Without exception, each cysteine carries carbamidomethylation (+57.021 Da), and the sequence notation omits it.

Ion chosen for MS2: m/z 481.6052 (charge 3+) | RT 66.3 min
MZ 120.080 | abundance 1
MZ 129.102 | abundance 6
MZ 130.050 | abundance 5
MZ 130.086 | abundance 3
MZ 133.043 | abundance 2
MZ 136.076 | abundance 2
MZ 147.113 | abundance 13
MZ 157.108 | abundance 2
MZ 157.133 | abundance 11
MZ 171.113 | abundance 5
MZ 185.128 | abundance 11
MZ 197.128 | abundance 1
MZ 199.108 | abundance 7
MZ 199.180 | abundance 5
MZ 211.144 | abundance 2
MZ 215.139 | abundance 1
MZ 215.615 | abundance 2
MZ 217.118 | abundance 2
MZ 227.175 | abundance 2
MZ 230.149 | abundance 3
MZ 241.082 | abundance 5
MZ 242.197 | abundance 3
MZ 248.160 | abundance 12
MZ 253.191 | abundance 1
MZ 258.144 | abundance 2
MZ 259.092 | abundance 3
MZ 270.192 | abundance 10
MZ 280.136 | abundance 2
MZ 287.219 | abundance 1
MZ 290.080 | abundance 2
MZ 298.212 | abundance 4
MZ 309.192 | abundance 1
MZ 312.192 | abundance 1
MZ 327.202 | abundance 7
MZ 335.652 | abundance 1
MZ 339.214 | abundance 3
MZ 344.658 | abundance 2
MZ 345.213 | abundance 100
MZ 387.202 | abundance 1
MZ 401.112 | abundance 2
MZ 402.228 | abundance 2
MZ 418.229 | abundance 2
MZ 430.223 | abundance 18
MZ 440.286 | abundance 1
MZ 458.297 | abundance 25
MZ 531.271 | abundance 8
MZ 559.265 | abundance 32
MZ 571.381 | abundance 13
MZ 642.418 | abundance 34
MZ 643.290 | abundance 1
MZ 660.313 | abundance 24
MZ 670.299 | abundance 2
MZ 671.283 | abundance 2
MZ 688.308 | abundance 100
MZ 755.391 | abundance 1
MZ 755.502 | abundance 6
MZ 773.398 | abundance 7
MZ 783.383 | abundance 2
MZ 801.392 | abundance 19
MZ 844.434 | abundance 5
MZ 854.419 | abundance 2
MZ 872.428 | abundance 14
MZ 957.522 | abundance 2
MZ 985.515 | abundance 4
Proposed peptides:
  RICEEIAIIPTK, probability 99%
Elemental formula: C63H111N17O19S
Calculated monoisotopic mass: 1441.7963 Da
Precursor mass error: -1.7 ppm
Matched intensity: 94%
Bonds covered: 10 of 11
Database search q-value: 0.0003
Protein match: Small ribosomal subunit protein eS17 (LOC113506555, A0A7E5WY31)
Neutral mass: 1441.794 Da
Order not shown by the fragments: R1-I2
Annotated peaks: 129.10 y1-H2O, 130.09 y1-NH3, 133.04 C(cam) immonium, 147.11 y1, 157.13 int. IA-CO, 171.11 int. PT-CO, 185.13 int. IA, 199.11 int. PT, 199.18 int. II-CO, 211.14 int. IP, 215.62 b3++, 227.18 int. II, 230.15 y2-H2O, 241.08 int. EE-H2O, 242.20 a2, 248.16 y2, 259.09 int. EE, 270.19 b2, 280.14 b4++, 290.08 int. CE, 298.21 int. IAI, 312.19 int. IPT, 327.20 y3-H2O, 335.65 b5-H2O++, 344.66 b5++, 345.21 y3, 402.23 a3, 430.22 b3, 440.29 y4-H2O, 458.30 y4, 531.27 a4, 559.27 b4, 571.38 y5, 642.42 y6, 660.31 a5, 670.30 b5-H2O, 671.28 b5-NH3, 688.31 b5, 755.50 y7, 773.40 a6, 783.38 b6-H2O, 801.39 b6, 844.43 a7, 854.42 b7-H2O, 872.43 b7, 957.52 a8, 985.52 b8

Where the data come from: The sample analysed here came from Trichoplusia ni. Sample details: strain: High Five cells; material: purified recombinant human UBR4/KCMF1/CALM1 complex with copurified insect proteins; extract: HisTrap affinity and size-exclusion purification. Peptides were produced with trypsin as the protease. Spectra from Orbitrap Exploris 480, fragmentation method HCD.